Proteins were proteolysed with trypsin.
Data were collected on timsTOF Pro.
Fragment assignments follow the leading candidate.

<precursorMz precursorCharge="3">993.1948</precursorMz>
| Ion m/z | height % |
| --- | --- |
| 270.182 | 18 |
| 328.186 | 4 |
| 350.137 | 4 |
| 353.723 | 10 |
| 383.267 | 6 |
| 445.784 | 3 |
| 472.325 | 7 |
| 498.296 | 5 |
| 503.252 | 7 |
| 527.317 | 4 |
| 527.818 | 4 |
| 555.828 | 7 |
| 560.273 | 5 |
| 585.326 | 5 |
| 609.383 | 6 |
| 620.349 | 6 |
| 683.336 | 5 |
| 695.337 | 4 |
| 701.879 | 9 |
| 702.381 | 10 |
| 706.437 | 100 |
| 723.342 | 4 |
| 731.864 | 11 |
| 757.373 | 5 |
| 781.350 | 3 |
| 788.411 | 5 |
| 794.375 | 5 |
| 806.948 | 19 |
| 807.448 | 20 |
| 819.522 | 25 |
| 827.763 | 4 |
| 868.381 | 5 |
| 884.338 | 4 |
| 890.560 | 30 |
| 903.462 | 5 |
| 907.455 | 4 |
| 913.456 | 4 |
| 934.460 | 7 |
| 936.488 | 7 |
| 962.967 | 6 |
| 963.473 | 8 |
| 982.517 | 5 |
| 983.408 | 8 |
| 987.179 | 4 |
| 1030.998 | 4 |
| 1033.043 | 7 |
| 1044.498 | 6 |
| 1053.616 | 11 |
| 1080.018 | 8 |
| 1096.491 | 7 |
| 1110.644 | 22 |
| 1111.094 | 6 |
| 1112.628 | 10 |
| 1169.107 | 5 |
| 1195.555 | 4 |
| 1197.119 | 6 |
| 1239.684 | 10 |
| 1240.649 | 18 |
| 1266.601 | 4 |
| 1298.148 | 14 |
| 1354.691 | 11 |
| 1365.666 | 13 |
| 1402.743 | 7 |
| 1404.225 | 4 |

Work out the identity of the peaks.
y4 472.33, y5 609.38, y6 706.44, y6^2+ 353.72, y7 819.52, y8 890.56, y8^2+ 445.78, y9 1053.62, y9^2+ 527.32, y10 1110.64, y10^2+ 555.83, y11 1239.68, y11^2+ 620.35, y12 1402.74, y12^2+ 701.88, y14^2+ 806.95, y17^2+ 982.52, y18^2+ 1033.04, y20^2+ 1111.09, y22^2+ 1197.12, y24^2+ 1298.15, y25^2+ 1354.69, y25^3+ 903.46, y26^2+ 1404.23, y26^3+ 936.49, b3 270.18, b4 383.27, b5 498.30, b6 585.33, b8 757.37, b10 913.46, b13 1266.60, b14 1365.67, b14^2+ 683.34, b15^2+ 731.86, b16^2+ 788.41, b18^2+ 934.46, b19^2+ 962.97, b20^2+ 1044.50, b21^2+ 1080.02, precursor-H2O^3+ 987.18, int VLD 328.19, int YEG 350.14, int PIYE 503.25, int PIYEG 560.27, y9^2+ isotope 527.82, y12^2+ isotope 702.38, y14^2+ isotope 807.45, b19^2+ isotope 963.47

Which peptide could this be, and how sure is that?
1. GIVLDSGDGVTHDVPIYEGYALPHAILR 99%